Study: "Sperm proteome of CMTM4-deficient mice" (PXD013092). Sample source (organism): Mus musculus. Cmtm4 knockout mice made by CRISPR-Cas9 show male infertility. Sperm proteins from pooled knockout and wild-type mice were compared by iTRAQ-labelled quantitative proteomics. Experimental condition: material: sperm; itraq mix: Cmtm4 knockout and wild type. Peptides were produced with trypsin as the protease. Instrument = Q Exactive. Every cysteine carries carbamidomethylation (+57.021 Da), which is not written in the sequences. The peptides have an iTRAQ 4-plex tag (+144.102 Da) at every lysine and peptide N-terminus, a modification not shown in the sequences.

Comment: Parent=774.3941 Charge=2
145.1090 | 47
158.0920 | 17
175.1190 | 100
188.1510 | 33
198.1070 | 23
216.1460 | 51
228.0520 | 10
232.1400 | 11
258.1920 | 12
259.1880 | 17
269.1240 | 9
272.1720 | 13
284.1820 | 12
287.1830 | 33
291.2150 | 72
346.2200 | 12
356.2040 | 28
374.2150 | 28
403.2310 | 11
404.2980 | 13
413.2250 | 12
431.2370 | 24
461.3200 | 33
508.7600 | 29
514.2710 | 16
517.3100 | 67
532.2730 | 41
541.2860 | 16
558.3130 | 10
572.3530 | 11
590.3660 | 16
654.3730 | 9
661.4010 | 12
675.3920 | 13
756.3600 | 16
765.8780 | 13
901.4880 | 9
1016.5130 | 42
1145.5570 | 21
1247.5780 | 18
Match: RAGELTEDEVER
Estimated probability: 99%
Molecular formula: C60[13C]3H106N19[15N]O25; Error: +1.8 ppm; Intensity explained: 39%; Backbone bonds with an ion: 6 of 11; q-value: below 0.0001; Observed mass: 1546.774 Da
Fragment assignments: 145.11 = intact tag, 158.09 = y1-NH3, 175.12 = y1, 403.23 = y3, 508.76 = b8^2+, 532.27 = y4, 541.29 = b4-NH3, 558.31 = b4, 654.37 = b5-NH3, 765.88 = prec-NH3^2+, 901.49 = b7, 1016.51 = b8, 1145.56 = b9, 1247.58 = y11